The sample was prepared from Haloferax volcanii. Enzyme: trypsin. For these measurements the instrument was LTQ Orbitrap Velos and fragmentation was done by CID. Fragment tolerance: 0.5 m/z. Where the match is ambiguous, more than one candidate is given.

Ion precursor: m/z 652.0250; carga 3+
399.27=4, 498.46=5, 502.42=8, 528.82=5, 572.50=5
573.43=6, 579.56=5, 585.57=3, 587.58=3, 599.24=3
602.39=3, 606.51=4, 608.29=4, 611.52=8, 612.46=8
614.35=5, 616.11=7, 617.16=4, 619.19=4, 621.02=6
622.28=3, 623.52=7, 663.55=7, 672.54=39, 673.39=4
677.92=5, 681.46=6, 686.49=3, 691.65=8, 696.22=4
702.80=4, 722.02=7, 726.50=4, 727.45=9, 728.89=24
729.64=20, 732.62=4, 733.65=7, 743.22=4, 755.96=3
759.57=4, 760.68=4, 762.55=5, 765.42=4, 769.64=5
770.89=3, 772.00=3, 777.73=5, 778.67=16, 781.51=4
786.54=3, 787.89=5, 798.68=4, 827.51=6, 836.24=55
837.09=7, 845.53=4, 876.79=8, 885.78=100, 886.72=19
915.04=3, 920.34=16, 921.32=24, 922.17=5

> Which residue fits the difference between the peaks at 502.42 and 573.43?
For a gap of 71.01, the match is alanine (A), with residue mass 71.04.

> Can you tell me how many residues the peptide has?
It contains 18 residues.

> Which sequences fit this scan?
IAVDVLAESVDRIATERP (secure, 99%)

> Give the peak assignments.
y16++ = 885.78; y15++ = 836.24; y12++ = 672.54; y13++ = 728.89; y17++ = 921.32; y14++ = 778.67; b17++ = 920.34; y4 = 502.42; y16-H2O++ = 876.79; b6 = 611.52; y5 = 573.43; b5 = 498.46; b4 = 399.27; y6 = 686.49

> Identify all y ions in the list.
y4, y5, y6, y12, y13, y14, y15, y16 and y17.

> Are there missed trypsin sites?
1, C-terminal to R12.

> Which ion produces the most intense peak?
m/z 885.78: y16++, the last 16 residues (VDVLAESVDRIATERP), charge 2+.